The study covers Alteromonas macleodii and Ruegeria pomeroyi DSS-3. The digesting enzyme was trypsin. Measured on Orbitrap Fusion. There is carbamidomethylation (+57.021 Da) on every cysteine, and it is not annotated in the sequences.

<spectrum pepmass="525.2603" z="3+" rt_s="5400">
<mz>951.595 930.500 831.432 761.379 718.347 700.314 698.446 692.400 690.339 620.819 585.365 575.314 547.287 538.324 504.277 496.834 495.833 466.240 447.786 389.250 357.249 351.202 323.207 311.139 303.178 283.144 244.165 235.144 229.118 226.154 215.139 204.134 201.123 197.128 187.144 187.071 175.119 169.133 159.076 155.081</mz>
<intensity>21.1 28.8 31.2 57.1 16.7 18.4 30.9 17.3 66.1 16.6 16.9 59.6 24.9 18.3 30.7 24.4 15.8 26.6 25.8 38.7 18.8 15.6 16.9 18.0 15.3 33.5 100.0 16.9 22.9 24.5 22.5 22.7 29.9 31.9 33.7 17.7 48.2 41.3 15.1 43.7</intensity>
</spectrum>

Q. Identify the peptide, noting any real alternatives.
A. VEADLDGLADADTIR
Probability correct: 99%

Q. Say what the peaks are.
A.
175.12  y1
389.25  y3
504.28  y4
575.31  y5
690.34  y6
761.38  y7
466.24  y9++
229.12  b2
700.31  b7
201.12  a2